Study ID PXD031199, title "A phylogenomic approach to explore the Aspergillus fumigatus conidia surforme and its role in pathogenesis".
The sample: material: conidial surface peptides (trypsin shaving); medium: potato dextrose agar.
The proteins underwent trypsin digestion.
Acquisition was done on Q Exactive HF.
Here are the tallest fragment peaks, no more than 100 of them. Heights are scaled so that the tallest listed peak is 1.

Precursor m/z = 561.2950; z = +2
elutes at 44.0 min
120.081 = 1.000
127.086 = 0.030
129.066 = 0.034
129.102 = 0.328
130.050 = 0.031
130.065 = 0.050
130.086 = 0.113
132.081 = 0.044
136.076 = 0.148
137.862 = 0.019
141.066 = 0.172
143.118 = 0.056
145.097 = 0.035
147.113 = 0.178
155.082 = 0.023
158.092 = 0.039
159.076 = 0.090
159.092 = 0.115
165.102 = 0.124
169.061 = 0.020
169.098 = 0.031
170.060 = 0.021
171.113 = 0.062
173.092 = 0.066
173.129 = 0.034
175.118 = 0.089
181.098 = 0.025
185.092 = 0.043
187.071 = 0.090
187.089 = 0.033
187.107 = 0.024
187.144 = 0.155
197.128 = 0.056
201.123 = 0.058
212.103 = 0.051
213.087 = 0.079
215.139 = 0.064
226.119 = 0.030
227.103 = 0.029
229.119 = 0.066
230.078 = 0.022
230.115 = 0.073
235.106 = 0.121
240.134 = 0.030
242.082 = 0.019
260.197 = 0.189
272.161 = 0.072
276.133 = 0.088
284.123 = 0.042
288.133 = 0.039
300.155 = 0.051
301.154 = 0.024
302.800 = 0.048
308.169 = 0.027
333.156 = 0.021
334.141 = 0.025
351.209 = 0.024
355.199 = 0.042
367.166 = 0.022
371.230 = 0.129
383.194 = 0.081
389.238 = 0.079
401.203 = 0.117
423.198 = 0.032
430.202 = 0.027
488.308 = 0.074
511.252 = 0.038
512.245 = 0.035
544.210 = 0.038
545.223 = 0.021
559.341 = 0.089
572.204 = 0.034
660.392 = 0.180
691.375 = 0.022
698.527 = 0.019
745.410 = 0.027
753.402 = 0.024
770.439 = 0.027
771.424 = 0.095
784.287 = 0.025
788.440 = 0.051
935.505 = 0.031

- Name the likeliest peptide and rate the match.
  ADFQTAVEIK
Assignment confidence: 99%

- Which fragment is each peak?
  y1	147.113
y2	260.197
y3	389.238
y4	488.308
y5	559.341
y6	660.392
y7	788.440
b2	187.071
b3	334.141
y1-H2O	129.102
y1-NH3	130.086
y3-H2O	371.230
y7-H2O	770.439
y7-NH3	771.424
b2-H2O	169.061
a2	159.076
int AV-CO	143.118
int TA-CO	145.097
int TA-H2O	155.082
int AV	171.113
int TA	173.092
int VE-CO	201.123
int QT-H2O	212.103
int VE	229.119
int QT	230.115
int TAV	272.161
int FQ	276.133
int AVE	300.155
int TAVE	401.203
immonium F	120.081